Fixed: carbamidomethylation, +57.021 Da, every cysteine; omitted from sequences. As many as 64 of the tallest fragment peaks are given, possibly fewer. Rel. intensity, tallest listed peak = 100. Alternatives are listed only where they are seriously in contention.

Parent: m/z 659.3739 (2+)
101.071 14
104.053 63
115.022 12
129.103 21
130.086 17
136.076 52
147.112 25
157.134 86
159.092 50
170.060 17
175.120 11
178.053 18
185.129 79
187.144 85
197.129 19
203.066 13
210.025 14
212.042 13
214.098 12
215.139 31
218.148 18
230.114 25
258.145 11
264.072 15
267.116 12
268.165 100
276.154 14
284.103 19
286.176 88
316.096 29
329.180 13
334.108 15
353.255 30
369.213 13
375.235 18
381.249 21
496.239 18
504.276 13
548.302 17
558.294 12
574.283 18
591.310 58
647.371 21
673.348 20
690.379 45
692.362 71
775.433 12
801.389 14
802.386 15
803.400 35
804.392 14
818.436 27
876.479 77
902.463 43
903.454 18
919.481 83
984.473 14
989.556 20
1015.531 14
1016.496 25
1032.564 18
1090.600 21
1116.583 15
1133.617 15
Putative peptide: ALTITQVSER[Deamidated]AK (good)
Modifications: citrullination on R10
Molecular formula: C56H100N16O20
Calculated mass: 1316.7300 Da
Intensity explained: 55%
Cleavages seen: 10 of 11
Measured neutral mass: 1316.733 Da
Fragment assignments: 147.112: y1 | 218.148: y2 | 375.235: y3 | 504.276: y4 | 591.310: y5 | 690.379: y6 | 818.436: y7 | 919.481: y8 | 1032.564: y9 | 1133.617: y10 | 185.129: b2 | 286.176: b3 | 129.103: y1-H2O | 130.086: y1-NH3 | 574.283: y5-NH3 | 673.348: y6-NH3 | 902.463: y8-NH3 | 1015.531: y9-NH3 | 1116.583: y10-NH3 | 268.165: b3-H2O | 381.249: b4-H2O | 157.134: a2 | 187.144: internal-LT-CO | 197.129: internal-LT-H2O | 215.139: internal-LT | 230.114: internal-TQ | 329.180: internal-TQV | 101.071: Q immonium

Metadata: Protease used: trypsin. Mass spectrometer: Q Exactive. Fragmentation method: HCD.